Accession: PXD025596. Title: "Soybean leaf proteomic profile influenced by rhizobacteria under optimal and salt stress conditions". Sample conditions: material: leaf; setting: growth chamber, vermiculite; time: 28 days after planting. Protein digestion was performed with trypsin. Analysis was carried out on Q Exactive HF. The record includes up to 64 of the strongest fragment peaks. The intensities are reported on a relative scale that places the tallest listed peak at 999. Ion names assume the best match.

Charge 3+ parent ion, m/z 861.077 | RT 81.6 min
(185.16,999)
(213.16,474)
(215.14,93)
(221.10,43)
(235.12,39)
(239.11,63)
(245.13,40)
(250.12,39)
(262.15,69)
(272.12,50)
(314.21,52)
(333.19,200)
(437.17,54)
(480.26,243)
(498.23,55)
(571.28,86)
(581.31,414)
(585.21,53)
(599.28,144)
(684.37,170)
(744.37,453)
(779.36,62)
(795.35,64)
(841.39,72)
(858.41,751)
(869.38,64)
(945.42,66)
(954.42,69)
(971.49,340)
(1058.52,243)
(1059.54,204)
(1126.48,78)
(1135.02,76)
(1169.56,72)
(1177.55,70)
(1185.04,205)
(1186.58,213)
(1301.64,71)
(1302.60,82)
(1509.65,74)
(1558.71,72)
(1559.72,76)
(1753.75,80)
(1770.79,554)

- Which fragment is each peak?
  a(2) 185.16
b(2) 213.16
int. LT 215.14
int. TH-H2O 221.10
int. HP 235.12
int. TH 239.11
y(2)-NH3 245.13
y(2) 262.15
b(3) 314.21
y(3) 333.19
y(4) 480.26
y(5) 581.31
int. PDEQD 585.21
y(6) 744.37
y(7)-NH3 841.39
y(7) 858.41
y(16)-H2O++ 945.42
y(16)++ 954.42
y(8) 971.49
y(9) 1058.52
y(10)-NH3 1169.56
y(21)++ 1185.04
y(10) 1186.58
y(13) 1558.71
y(13) M+1 1559.72
y(15)-NH3 1753.75
y(15) 1770.79

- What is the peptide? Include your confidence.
  VLTSTATHPDEQDQSLNYTFASR
Confidence: 99%

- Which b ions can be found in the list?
  b2 and b3.

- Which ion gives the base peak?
  That peak, m/z 185.16, is a(2): the first 2 residues (VL), charge 1+, minus CO.

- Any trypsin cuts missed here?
  It has none.

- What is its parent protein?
  Glutamate decarboxylase (GLYMA_16G218500, I1MQM4), residues 2 to 24 (other genes whose proteins hold it: 1).